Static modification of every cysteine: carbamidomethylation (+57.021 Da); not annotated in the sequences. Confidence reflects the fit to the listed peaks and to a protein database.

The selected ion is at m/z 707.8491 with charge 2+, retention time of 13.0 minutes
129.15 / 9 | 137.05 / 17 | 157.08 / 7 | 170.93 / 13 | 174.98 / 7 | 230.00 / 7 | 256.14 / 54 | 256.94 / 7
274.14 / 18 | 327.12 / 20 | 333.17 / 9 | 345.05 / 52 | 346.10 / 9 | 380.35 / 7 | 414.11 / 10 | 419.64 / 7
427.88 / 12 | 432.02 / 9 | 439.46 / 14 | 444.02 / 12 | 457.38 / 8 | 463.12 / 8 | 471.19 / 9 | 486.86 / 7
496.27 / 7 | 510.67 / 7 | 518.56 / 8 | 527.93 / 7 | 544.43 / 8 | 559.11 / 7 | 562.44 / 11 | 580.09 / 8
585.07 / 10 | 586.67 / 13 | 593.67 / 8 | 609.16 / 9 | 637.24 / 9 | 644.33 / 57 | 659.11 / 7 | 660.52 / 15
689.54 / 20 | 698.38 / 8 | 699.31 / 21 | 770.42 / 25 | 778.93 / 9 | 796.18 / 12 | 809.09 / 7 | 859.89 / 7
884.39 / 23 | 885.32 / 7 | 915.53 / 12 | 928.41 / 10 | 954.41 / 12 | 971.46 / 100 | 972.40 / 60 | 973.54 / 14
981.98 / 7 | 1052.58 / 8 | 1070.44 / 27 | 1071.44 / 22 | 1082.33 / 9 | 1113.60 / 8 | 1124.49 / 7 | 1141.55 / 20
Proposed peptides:
1. SSVAVSNANNSQAR[+10.0083], probability 99%
PTMs: a heavy SILAC label on R14; Calculated mass: 1413.6836 Da; Bond coverage: 8 of 13; Precursor neutral mass: 1413.684 Da; Order not shown by the fragments: A8-N10, S11-Q12, A13-R14
Fragment ions:
y2+: 256.14
y4+: 471.19
y7+: 770.42
y8+: 884.39
y9+: 971.46
y10+: 1070.44
y11+: 1141.55
b2+: 174.98
b3+: 274.14
b4+: 345.05
y9-NH3+: 954.41
y10-H2O+: 1052.58
y11-NH3+: 1124.49
y11-H2O++: 562.44
b2-H2O+: 157.08
b4-H2O+: 327.12
b8-H2O+: 698.38
y8+ iso1: 885.32
y9+ iso1: 972.40
y10+ iso1: 1071.44

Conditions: Species: Saccharomyces cerevisiae. Proteins were proteolysed with trypsin. Instrument = Orbitrap Fusion; fragmentation = HCD. MS2 resolution: low (0.5 m/z tolerance).